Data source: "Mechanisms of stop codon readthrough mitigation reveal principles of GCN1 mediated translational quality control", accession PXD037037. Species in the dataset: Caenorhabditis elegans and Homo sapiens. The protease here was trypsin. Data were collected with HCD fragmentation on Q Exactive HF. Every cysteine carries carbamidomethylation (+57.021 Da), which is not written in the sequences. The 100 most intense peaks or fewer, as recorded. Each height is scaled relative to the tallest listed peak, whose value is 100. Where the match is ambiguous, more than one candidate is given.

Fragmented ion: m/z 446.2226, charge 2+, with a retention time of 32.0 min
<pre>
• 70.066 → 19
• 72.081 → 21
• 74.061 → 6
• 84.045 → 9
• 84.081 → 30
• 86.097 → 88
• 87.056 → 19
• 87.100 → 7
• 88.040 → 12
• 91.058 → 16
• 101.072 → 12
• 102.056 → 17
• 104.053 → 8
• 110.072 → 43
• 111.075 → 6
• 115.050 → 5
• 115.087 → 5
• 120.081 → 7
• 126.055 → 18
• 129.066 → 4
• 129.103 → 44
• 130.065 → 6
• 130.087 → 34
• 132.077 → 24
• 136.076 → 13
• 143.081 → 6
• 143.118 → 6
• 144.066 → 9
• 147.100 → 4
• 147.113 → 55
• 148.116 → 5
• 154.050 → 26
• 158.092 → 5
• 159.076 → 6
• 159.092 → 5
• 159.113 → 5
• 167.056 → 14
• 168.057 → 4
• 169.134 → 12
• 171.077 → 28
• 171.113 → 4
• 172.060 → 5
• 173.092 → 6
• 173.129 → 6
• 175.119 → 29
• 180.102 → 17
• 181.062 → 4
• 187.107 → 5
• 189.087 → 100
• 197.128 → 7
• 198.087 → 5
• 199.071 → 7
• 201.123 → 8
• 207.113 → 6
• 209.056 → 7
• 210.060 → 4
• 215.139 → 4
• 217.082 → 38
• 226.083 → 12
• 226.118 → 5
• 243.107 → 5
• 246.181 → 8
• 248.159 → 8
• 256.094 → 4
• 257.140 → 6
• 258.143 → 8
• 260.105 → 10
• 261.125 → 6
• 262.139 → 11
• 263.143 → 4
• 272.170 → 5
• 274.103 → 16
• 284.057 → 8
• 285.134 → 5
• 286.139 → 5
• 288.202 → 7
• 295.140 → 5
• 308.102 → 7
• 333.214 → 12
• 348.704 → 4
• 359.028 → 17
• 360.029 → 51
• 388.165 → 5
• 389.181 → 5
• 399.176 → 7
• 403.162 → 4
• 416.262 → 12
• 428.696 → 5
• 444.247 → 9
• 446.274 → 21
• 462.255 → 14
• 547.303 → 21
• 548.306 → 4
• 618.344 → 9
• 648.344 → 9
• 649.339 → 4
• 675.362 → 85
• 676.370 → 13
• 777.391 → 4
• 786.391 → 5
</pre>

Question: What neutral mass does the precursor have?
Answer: 890.431 Da, obtained as 2 × (m/z − 1.00728).

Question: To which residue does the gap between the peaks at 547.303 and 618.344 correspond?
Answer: A difference of 71.041 is observed; it matches alanine (A), residue mass 71.037.

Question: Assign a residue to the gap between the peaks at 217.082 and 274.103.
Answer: Taking the difference yields 57.021, in agreement with glycine (G), residue mass 57.021.

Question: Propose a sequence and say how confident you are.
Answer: SEGAMQLR
Chance of being right: 0.99

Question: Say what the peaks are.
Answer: imm(E-H2O) = 84.05, imm(L/I) = 86.10, imm(L/I) isotope = 87.10, imm(Q) = 101.07, imm(E) = 102.06, imm(M) = 104.05, y1-NH3 = 158.09, y1 = 175.12, a2 = 189.09, b2-H2O = 199.07, b2 = 217.08, b3-H2O = 256.09, int GAM = 260.11, b3 = 274.10, y2 = 288.20, int GAMQ = 388.17, y3 = 416.26, y4 = 547.30, y4 isotope = 548.31, y5 = 618.34, y6 = 675.36, y6 isotope = 676.37, y7-H2O = 786.39

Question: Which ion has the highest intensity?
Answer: It is a2 at m/z 189.087: the first 2 residues (SE), charge 1+, minus CO.

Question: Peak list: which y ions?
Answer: y1, y2, y3, y4, y5 and y6.

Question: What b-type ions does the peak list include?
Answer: b2 and b3.

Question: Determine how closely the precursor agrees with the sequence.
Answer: Calc. m/z 446.2213, error +3.0 ppm.